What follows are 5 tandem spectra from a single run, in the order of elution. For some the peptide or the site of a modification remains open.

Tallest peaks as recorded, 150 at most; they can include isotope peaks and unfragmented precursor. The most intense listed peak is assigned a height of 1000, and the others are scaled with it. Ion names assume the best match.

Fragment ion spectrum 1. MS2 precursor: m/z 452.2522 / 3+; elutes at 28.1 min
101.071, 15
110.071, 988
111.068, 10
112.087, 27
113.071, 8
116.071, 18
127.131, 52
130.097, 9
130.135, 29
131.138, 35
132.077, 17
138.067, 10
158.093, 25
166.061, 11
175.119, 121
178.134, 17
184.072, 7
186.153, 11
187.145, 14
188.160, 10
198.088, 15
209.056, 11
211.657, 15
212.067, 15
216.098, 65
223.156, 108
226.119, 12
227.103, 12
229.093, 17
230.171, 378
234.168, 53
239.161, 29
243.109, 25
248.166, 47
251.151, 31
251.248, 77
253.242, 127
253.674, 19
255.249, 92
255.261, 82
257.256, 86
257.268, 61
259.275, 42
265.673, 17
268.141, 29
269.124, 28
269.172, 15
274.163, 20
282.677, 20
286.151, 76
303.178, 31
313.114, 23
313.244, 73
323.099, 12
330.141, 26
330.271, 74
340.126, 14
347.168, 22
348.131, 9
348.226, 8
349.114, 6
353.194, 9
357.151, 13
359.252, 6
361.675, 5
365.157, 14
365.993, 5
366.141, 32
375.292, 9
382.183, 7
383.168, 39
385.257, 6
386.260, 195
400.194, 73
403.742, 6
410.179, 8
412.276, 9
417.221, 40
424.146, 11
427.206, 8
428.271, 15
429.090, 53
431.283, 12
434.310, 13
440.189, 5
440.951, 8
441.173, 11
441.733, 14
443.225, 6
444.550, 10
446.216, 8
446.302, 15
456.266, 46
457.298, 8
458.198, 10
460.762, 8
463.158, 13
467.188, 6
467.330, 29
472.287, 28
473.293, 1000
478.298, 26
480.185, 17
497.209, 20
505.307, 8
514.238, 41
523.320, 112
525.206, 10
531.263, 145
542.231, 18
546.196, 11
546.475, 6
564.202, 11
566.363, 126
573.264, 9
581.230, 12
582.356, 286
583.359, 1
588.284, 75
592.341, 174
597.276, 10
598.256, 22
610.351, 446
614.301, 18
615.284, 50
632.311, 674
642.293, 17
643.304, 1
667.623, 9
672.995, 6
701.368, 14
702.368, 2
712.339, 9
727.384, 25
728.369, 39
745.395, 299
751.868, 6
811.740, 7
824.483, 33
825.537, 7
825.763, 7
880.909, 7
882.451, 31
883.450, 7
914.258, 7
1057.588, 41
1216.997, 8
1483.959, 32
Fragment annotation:
ion	m/z
y1	175.12
y2	303.18
y3	417.22
y4	531.26
y5	632.31
y6	745.40
y7	882.45
y7++	441.73
b2	473.29
b3	610.35
b5	824.48
y1-NH3	158.09
y2-NH3	286.15
y3-NH3	400.19
y4-NH3	514.24
y5-H2O	614.30
y5-NH3	615.28
y6-H2O	727.38
y6-NH3	728.37
b2-NH3	456.27
b3-H2O	592.34
b5-H2O++	403.74
b6-H2O++	460.76
a3	582.36
TN-H2O internal	198.09
TN internal	216.10
HI-CO internal	223.16
NN internal	229.09
NQ internal	243.11
HI internal	251.15
TNN internal	330.14
NNQ internal	357.15
ITNN internal	443.23
TNNQ internal	458.20
Imm-Q	101.07
Imm-H	110.07
Imm-R-NH3	112.09
intact tag	230.17
reporter ion	127.13
reporter ion	130.14
reporter ion	131.14
a3 13C	583.36
y7 13C	883.45
Candidate: DK(tmt)HITNNQR (99%)
Mods: a TMT 6/10/11-plex tag on K2; Formula: C53[13C]4H96N19[15N]O18; Source protein: Phosphoglycerate kinase (A0A3Q2CFU7); Species: Cyprinodon variegatus

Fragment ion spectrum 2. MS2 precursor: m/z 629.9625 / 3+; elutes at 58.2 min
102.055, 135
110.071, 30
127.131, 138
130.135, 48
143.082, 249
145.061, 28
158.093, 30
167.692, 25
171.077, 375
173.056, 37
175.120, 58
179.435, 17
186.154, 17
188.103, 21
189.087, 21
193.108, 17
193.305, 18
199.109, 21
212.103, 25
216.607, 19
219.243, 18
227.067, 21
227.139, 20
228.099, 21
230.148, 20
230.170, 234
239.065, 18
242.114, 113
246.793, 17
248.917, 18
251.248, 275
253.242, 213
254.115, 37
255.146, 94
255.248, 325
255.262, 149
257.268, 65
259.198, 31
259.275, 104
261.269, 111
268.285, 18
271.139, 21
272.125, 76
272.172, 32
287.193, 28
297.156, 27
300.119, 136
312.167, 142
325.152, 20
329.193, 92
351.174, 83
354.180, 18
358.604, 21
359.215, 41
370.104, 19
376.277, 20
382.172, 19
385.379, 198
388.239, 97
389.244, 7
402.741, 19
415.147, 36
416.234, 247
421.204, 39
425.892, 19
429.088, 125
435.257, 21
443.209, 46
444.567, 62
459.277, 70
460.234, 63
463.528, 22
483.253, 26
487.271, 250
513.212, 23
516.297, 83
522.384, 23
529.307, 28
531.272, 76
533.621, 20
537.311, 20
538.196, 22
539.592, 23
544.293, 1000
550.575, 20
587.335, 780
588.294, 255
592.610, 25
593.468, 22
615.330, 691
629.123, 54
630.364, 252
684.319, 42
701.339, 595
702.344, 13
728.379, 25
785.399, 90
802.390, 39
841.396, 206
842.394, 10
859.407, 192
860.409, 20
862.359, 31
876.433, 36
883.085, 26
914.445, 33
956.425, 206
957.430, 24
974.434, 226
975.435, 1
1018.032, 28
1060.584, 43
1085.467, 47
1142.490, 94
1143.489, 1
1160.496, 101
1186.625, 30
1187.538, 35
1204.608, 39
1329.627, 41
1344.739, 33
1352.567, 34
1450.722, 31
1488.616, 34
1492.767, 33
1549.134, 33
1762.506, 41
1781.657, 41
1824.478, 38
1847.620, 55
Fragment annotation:
ion	m/z
y1	175.12
y2	272.17
y3	329.19
y4	460.23
y10	974.43
y12	1160.50
b1	287.19
b2	416.23
b3	487.27
b4	544.29
b5	615.33
b6	728.38
b7	785.40
b8	914.45
y1-NH3	158.09
y2-NH3	255.15
y3-NH3	312.17
y4-NH3	443.21
y10-H2O	956.43
y11-H2O	1085.47
y12-H2O	1142.49
a1	259.20
a2	388.24
a3	459.28
a4	516.30
a5	587.34
GAP(ox) internal	242.11
P(ox)GE internal	300.12
Imm-E	102.06
intact tag	230.17
reporter ion	127.13
reporter ion	130.14
a2 13C	389.24
y10-H2O 13C	957.43
y10 13C	975.44
y12-H2O 13C	1143.49
Candidate: (tmt)-GEAGAP(ox)GESGSP(ox)GP(ox)MGPR (75%)

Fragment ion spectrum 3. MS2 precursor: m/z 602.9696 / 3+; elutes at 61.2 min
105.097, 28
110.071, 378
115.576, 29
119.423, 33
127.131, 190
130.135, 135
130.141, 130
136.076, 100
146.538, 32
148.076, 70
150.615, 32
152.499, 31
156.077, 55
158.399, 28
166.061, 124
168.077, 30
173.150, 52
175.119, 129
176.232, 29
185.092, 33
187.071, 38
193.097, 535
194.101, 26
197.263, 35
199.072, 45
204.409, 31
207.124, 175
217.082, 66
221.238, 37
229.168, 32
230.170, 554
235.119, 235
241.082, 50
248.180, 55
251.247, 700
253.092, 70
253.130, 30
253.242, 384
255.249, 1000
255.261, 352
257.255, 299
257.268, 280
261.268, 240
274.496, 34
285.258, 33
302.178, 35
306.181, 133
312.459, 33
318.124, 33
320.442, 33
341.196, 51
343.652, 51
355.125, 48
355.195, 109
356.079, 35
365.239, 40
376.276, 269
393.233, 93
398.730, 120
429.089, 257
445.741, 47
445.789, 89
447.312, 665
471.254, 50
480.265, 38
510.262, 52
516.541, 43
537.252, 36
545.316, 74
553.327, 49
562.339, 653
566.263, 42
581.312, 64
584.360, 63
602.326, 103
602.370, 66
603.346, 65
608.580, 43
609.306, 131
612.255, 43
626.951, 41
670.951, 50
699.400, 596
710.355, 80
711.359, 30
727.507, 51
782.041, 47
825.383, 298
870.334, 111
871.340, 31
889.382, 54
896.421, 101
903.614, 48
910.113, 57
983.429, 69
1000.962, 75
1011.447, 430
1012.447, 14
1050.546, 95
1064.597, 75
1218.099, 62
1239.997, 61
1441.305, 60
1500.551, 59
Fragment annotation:
ion	m/z
y1	376.28
y2	447.31
y3	562.34
y4	699.40
y5++	398.73
b1	393.23
b2	480.27
b3	609.31
b4	710.36
b5	825.38
b6	896.42
b7	1011.45
y3-NH3	545.32
a1	365.24
a3	581.31
Imm-H	110.07
Imm-Y	136.08
intact tag	230.17
reporter ion	127.13
reporter ion	130.14
reporter ion	130.14
b4 13C	711.36
b7 13C	1012.45
Candidate: (tmt)-YSETDADPHN(deam)AK(tmt) (99%)
Mods: a TMT 6/10/11-plex tag on the N-terminus, deamidation on N10 and a TMT 6/10/11-plex tag on K12; Formula: C72[13C]8H121N17[15N]2O28; Source protein: Stearoyl-CoA desaturase b (A0A3Q2D323); Species: Cyprinodon variegatus

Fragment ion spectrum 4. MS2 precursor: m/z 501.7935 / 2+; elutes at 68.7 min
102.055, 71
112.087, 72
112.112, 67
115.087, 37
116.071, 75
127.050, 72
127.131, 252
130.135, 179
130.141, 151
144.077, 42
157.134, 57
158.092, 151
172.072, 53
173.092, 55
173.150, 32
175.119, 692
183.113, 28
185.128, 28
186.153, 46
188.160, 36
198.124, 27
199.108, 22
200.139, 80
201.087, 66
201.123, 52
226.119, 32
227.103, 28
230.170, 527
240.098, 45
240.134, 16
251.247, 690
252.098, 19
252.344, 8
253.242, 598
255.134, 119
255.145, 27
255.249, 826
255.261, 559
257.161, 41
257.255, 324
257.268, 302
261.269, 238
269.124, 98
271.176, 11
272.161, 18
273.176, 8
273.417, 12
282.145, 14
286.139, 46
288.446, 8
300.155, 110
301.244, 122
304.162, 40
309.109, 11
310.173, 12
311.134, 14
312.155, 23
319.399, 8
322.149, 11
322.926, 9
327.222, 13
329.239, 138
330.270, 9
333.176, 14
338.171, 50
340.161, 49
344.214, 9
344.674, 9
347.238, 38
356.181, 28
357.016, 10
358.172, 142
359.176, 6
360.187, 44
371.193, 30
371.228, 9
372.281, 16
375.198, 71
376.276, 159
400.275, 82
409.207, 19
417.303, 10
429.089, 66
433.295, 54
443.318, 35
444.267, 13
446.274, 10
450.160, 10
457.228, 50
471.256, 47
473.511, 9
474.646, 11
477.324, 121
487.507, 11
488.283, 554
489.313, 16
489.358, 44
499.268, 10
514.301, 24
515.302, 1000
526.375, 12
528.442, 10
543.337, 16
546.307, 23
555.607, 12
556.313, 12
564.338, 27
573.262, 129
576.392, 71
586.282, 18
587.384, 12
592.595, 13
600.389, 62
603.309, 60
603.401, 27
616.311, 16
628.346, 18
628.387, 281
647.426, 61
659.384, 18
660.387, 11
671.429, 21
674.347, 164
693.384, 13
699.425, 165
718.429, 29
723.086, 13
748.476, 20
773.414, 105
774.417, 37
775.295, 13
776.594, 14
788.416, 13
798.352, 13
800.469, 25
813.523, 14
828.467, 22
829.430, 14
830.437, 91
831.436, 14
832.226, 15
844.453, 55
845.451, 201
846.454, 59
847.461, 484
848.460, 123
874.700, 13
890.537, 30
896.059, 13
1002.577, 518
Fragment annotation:
ion	m/z
y1	175.12
y2	304.16
y3	375.20
y4	488.28
y5	603.31
y6	674.35
b1	329.24
b2	400.28
b3	515.30
b4	628.39
b5	699.43
b6	828.47
y1-NH3	158.09
y3-NH3	358.17
y4-NH3	471.26
y5-NH3	586.28
a1	301.24
a2	372.28
a4	600.39
a5	671.43
a6	800.47
precursor	1002.58
ADI internal	300.16
ADIA internal	371.19
Imm-E	102.06
Imm-R-NH3	112.09
intact tag	230.17
reporter ion	127.13
reporter ion	130.14
reporter ion	130.14
y3-NH3 13C	359.18
Candidate: (tmt)-VADIAER (99%)
Mods: a TMT 6/10/11-plex tag on the N-terminus; Formula: C40[13C]4H76N11[15N]O14; Source protein: Alanine--glyoxylate aminotransferase (A0A3Q2FHK7); Species: Cyprinodon variegatus

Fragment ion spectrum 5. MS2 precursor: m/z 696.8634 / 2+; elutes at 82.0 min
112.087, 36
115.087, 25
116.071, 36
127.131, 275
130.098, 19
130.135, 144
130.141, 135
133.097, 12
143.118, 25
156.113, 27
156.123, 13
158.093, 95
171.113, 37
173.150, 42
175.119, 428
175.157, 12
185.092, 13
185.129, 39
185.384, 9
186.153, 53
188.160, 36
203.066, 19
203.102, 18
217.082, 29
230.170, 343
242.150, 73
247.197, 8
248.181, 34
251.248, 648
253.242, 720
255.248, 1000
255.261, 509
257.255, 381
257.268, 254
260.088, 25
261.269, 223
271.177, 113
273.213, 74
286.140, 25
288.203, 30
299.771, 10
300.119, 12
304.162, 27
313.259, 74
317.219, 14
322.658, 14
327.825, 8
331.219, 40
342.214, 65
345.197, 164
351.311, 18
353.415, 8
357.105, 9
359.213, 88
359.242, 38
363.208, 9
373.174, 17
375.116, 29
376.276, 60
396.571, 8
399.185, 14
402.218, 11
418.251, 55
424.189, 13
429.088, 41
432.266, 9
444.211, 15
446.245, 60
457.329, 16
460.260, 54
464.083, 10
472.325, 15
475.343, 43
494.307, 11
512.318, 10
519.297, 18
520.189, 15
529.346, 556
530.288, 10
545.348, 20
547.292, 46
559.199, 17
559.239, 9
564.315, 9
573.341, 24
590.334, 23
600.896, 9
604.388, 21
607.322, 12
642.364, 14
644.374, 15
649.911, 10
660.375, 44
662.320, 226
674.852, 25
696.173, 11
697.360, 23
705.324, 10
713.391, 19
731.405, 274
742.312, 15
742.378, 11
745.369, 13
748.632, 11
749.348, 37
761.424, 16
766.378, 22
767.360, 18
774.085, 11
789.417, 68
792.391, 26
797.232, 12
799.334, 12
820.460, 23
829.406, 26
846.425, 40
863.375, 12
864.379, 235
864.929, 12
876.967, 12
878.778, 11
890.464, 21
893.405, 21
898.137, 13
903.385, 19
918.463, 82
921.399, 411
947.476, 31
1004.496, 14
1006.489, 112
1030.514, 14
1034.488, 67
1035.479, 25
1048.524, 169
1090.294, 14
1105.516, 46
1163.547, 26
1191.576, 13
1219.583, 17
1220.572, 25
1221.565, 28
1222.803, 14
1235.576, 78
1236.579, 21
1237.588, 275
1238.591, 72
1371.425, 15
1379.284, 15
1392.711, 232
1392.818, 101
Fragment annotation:
ion	m/z
y1	175.12
y2	288.20
y3	359.24
y4	472.33
y5	529.35
y6	644.37
y7	731.41
y8	846.43
y9	947.48
y10	1048.52
b1	345.20
b2	446.25
b3	547.29
b4	662.32
b5	749.35
b6	864.38
b7	921.40
b8	1034.49
b9	1105.52
y1-NH3	158.09
y2-NH3	271.18
y3-NH3	342.21
y5-NH3	512.32
y7-H2O	713.39
y8-NH3	829.41
y10-H2O	1030.51
b7-H2O	903.39
a2	418.25
a3	519.30
a7	893.41
a8	1006.49
precursor	1392.71
GLA internal	242.15
SN(deam)G internal	260.09
N(deam)GL internal	286.14
SN(deam)GL internal	373.17
DSN(deam)G internal	375.12
Imm-R-NH3	112.09
intact tag	230.17
reporter ion	127.13
reporter ion	130.14
reporter ion	130.14
Candidate: (tmt)-DTTDSN(deam)GLALR (99%)
Mods: a TMT 6/10/11-plex tag on the N-terminus and deamidation on N6; Formula: C54[13C]4H98N15[15N]O23

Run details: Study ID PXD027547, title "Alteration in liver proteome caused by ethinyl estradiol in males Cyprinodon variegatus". Biological source: Cyprinodon variegatus. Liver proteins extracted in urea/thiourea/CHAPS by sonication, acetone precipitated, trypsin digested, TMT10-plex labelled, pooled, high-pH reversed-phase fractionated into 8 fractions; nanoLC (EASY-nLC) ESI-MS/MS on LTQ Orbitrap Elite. Conditions of this sample: run type: fraction series; material: liver; sex: male; TMT mix: 5 ethinyl estradiol 100 ng/L pools and 5 solvent control (DMSO) pools; time: 7 days exposure. Protease for the digest: trypsin. Instrument of acquisition: LTQ Orbitrap Elite.